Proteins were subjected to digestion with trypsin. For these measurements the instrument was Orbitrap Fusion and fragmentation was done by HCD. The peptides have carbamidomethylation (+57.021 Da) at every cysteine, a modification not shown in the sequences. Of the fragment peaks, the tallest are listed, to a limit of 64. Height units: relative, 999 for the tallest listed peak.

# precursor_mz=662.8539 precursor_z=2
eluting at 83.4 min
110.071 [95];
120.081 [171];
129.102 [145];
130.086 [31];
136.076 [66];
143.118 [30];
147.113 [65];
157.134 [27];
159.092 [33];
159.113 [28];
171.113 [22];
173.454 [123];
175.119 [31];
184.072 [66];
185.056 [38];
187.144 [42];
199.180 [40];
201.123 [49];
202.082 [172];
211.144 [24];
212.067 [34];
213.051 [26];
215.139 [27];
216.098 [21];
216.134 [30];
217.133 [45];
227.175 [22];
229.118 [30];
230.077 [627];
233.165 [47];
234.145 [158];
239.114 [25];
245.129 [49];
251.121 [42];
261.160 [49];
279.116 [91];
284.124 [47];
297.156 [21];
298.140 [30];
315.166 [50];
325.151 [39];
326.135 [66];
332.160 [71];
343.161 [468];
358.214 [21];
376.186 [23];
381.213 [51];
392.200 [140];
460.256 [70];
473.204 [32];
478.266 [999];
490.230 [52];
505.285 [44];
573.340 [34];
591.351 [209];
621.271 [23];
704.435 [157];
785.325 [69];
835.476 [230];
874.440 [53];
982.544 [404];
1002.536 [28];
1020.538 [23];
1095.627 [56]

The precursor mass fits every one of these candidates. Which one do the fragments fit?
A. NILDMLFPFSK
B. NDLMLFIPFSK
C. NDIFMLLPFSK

Best fit: C

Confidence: very high
Assigned peaks: 147.11 y1; 234.15 y2; 381.21 y3; 478.27 y4; 591.35 y5; 704.44 y6; 835.48 y7; 982.54 y8; 1095.63 y9; 230.08 b2; 343.16 b3; 490.23 b4; 621.27 b5; 129.10 y1-H2O; 130.09 y1-NH3; 216.13 y2-H2O; 460.26 y4-H2O; 573.34 y5-H2O; 212.07 b2-H2O; 213.05 b2-NH3; 325.15 b3-H2O; 326.14 b3-NH3; 473.20 b4-NH3; 202.08 a2; 315.17 a3; 199.18 int LL-CO; 201.12 int DI-CO; 211.14 int LP; 217.13 int PF-CO; 227.18 int LL; 229.12 int DI; 233.17 int IF-CO; 245.13 int PF; 251.12 int FM-CO; 261.16 int IF; 279.12 int FM; 332.16 int PFS; 358.21 int MLL; 376.19 int DIF; 392.20 int IFM; 505.29 int IFML; 120.08 imm. F